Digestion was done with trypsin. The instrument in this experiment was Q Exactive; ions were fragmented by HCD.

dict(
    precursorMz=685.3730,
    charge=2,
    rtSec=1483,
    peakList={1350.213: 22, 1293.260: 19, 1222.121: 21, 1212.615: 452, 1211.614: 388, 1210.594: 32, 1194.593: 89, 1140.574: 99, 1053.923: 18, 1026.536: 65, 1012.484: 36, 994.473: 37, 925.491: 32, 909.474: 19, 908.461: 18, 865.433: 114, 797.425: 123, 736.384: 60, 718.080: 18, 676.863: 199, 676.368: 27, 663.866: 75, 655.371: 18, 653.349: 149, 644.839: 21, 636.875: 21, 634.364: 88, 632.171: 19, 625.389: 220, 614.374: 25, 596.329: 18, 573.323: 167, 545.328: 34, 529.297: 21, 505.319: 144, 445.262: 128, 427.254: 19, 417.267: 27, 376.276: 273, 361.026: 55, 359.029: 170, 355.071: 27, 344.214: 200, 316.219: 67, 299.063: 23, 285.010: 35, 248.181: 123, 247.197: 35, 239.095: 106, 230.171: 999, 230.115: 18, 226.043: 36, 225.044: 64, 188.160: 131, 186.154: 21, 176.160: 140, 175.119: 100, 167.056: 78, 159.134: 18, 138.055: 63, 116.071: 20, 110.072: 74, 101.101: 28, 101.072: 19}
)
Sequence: [TMT6plex]-NTQEYEK[TMT6plex]
Estimated confidence: 45%
Competing matches: [TMT6plex]-NTEQYEK[TMT6plex] (25%)
Neutral mass: 1368.731 Da
Fragment ions under the best match: y1+ +K[TMT6plex] at 376.276; y2+ +E at 505.319; y4+ +EY at 797.425; y5+ +Q at 925.491; y6+ +T at 1026.536; b1+ +[TMT6plex]-N at 344.214; b2+ +T at 445.262; b3+ +Q at 573.323; b5+ +EY at 865.433; b6+ +E at 994.473; y5-NH3+ at 908.461; b2-H2O+ at 427.254; a1+ at 316.219; a2+ at 417.267; a3+ at 545.328; parent-H2O++ at 676.368; parent-NH3++ at 676.863; imm. Q at 101.072; tag ion at 230.171